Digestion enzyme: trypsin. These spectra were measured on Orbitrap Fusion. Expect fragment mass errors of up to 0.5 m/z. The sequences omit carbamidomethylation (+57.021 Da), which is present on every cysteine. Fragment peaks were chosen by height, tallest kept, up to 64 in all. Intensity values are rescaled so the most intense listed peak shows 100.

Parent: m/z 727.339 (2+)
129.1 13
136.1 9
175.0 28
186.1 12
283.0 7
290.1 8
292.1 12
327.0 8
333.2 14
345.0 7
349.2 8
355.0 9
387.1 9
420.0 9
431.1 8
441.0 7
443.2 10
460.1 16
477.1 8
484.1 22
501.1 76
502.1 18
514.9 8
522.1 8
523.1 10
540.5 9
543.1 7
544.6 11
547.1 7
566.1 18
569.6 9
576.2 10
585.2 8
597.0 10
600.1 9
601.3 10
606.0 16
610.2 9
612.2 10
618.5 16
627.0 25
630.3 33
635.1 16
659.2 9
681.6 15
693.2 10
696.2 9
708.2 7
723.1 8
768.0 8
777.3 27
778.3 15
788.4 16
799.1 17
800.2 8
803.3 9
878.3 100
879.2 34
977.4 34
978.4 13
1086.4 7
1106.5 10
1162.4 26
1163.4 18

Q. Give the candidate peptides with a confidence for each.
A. {"SGFGQVTFEPNDR": "high"}

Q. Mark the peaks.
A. {"175.0": "y1", "290.1": "y2", "501.1": "y4", "630.3": "y5", "777.3": "y6", "878.3": "y7", "977.4": "y8", "1162.4": "y10", "292.1": "b3", "349.2": "b4", "477.1": "b5", "576.2": "b6", "612.2": "y5-H2O", "460.1": "b5-NH3", "659.2": "b7-H2O", "502.1": "y4+i", "778.3": "y6+i", "879.2": "y7+i", "978.4": "y8+i", "1163.4": "y10+i"}

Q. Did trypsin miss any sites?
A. Zero missed sites.